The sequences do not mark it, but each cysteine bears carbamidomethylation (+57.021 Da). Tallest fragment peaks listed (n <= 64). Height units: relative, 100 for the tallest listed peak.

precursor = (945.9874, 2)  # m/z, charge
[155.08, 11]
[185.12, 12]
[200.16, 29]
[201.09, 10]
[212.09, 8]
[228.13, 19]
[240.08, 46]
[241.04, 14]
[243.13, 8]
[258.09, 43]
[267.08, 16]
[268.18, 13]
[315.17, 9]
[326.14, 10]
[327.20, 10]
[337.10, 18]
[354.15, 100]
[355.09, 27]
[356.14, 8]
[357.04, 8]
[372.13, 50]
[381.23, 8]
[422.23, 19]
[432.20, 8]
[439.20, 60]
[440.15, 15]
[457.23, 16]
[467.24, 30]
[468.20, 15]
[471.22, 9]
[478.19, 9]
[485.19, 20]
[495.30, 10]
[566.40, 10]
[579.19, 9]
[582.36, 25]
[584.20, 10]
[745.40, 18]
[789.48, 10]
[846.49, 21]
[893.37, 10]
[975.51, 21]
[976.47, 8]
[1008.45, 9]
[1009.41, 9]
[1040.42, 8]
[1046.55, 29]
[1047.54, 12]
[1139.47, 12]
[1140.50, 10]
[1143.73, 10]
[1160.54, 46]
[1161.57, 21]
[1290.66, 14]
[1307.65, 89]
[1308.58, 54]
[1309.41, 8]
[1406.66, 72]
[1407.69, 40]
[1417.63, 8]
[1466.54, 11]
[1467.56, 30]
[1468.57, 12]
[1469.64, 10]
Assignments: 155.08 -> y1, 268.18 -> y2, 381.23 -> y3, 495.30 -> y4, 582.36 -> y5, 745.40 -> y6, 846.49 -> y7, 975.51 -> y8, 1046.55 -> y9, 1160.54 -> y10, 1307.65 -> y11, 1406.66 -> y12, 258.09 -> b2, 372.13 -> b3, 485.19 -> b4, 584.20 -> b5, 1290.66 -> y11-NH3, 240.08 -> b2-H2O, 354.15 -> b3-H2O, 467.24 -> b4-H2O, 566.40 -> b5-H2O, 457.23 -> a4, 976.47 -> y8 iso1, 1047.54 -> y9 iso1, 1161.57 -> y10 iso1, 1308.58 -> y11 iso1, 1407.69 -> y12 iso1
Best candidate: EQNIVFNAETYSNLIK[+8.0142]
Probability correct: 0.99
Other possibilities: none close
Elemental formula: C78[13C]6H131N19[15N]2O28; Theoretical neutral mass: 1889.9614 Da; Error: -0.6 ppm; Cleavages seen: 14 of 15; Protein: Leucine-rich PPR motif-containing protein, mitochondrial (LRPPRC, P42704); Position in protein: 1060-1075; Organism: Homo sapiens; Residues the ladder does not order: E1-Q2

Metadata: The material is from Homo sapiens. Data were collected on Orbitrap Fusion. MS2 resolution: low (0.5 m/z tolerance).